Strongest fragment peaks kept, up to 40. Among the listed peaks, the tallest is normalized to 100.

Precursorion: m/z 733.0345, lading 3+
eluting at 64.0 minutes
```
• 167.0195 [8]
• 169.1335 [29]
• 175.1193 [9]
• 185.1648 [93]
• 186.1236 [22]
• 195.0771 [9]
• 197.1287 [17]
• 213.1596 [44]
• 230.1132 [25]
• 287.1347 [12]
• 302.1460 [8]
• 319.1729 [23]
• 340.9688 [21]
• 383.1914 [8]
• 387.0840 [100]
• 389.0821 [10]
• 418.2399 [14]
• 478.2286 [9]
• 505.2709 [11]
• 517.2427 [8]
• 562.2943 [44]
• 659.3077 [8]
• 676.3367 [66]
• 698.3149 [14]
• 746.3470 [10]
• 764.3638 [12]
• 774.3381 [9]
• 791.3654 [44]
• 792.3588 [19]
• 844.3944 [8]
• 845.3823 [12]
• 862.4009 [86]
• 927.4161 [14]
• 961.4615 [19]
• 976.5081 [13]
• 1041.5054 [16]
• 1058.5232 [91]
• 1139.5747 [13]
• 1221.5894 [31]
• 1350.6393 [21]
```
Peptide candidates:
#1 IVTQGYGKEYPVADNGSVSGR [99%]
Formula: C95H149N27O33; Calculated monoisotopic mass: 2196.0811 Da; Bond coverage: 13 of 20
Peak assignments: 185.1648 = a2, 1058.5232 = y11, 862.4009 = y9, 676.3367 = y7, 562.2943 = y6, 791.3654 = y8, 213.1596 = b2, 1221.5894 = y12, 169.1335 = internal-PV-CO, 230.1132 = internal-TQ, 319.1729 = y3, 186.1236 = internal-GK, 1350.6393 = y13, 961.4615 = y10, 197.1287 = internal-PV, 1041.5054 = y11-NH3, 418.2399 = y4, 1139.5747 = b10, 976.5081 = b9, 845.3823 = y9-NH3, 287.1347 = internal-TQG, 505.2709 = y5, 774.3381 = y8-NH3, 175.1193 = y1, 478.2286 = internal-YGKE, 383.1914 = internal-PVAD, 302.1460 = y3-NH3, 659.3077 = y7-NH3, 844.3944 = y9-H2O

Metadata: The protease here was trypsin. Note that the data were acquired on Q Exactive with HCD fragmentation.